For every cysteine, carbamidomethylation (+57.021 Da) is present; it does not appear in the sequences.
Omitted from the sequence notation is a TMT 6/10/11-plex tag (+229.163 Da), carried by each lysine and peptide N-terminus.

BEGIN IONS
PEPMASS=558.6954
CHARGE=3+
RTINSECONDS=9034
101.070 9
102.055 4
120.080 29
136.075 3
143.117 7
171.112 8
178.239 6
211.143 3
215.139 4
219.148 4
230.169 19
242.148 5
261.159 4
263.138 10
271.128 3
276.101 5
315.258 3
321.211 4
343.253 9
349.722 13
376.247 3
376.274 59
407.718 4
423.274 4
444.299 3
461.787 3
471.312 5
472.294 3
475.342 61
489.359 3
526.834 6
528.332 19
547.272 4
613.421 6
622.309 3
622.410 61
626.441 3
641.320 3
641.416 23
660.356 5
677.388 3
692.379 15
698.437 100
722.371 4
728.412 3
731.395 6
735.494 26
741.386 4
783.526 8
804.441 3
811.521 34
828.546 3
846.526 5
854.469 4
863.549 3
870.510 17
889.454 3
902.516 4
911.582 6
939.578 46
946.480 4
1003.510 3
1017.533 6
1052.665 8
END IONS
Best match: LQGLGLQLFVK
ID confidence: 99%
Modified residues: only the fixed ones | Mass error: -0.1 ppm | Backbone bonds with an ion: 10 of 10 | Source protein: Alanine--glyoxylate aminotransferase (AGXT, P41689) | Location: 324-334 | Species: Felis catus | Observed mass: 1673.064 Da
Interpreted peaks:
- 698.437: b5
- 475.342: y2
- 622.410: y3
- 376.274: y1
- 939.578: b7
- 811.521: b6
- 120.080: imm(F)
- 735.494: y4
- 641.416: b4
- 528.332: b3
- 230.169: intact tag
- 101.070: imm(Q)
- 343.253: b1
- 783.526: a6
- 1052.665: b8
- 171.112: int GL
- 143.117: int GL-CO
- 911.582: a7
- 613.421: a4
- 471.312: b2
- 846.526: y5-NH3
- 242.148: int LQ
- 261.159: int LF
- 315.258: a1
- 863.549: y5

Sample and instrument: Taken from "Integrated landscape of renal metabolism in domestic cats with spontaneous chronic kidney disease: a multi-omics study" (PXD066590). Sample organism: Felis catus. Sample details: material: kidney cortex. Peptides were generated by digestion with trypsin. Instrument: Orbitrap Fusion Lumos.